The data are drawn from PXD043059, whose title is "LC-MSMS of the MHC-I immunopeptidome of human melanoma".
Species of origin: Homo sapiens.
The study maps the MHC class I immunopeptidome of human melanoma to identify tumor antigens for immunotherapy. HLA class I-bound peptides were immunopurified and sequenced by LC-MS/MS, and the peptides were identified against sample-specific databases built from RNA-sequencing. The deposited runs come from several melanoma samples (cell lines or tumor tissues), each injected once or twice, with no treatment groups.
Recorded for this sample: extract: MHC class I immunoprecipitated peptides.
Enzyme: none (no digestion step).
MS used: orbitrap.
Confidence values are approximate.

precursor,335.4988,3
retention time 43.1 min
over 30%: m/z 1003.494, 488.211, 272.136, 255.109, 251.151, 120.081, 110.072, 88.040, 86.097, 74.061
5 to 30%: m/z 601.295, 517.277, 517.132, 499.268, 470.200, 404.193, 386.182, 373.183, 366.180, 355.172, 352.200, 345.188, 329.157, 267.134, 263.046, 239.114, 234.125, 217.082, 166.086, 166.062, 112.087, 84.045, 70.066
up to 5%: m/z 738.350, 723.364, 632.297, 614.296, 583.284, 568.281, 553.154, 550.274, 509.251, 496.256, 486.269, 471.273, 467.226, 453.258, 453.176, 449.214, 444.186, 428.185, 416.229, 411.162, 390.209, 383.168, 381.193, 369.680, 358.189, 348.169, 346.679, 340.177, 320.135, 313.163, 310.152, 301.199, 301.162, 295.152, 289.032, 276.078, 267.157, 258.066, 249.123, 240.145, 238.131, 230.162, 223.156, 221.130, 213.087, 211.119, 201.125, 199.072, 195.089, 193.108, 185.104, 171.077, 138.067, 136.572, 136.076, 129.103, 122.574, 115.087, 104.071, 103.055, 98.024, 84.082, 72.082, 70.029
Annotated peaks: 74.06 [imm. T], 86.10 [imm. L/I], 88.04 [a1], 110.07 [imm. H], 112.09 [imm. R-17], 120.08 [imm. F], 136.57 [b2^2], 166.09 [y1], 199.07 [internal-TD-18], 211.12 [internal-HT-28], 217.08 [internal-TD], 223.16 [internal-IH-28], 239.11 [internal-HT], 249.12 [y2-18], 251.15 [internal-IH], 255.11 [b2-17], 267.13 [y2], 272.14 [b2], 345.19 [a3], 352.20 [internal-IHT], 355.17 [b3-18], 366.18 [internal-DIH], 369.68 [b6^2], 373.18 [b3], 386.18 [y3-18], 404.19 [y3], 467.23 [internal-TDIH], 470.20 [b4-18], 486.27 [internal-RTDI], 488.21 [b4], 499.27 [y4-18], 517.28 [y4], 583.28 [b5-18], 601.30 [b5], 614.30 [y5-18], 738.35 [b6]
Sequence: DRTDIHTF
Estimated probability: 99%
Modified residues: none
Chemical formula: C43H65N13O15
Monoisotopic mass: 1003.4723 Da
Precursor error: +2.2 ppm
Bonds covered: 6 of 7
From protein: 17-beta-hydroxysteroid dehydrogenase type 1 (HSD17B1, P14061)
Position in protein: 206-213
Organism: Homo sapiens
Measured neutral mass: 1003.475 Da
Order taken from the database: D1-R2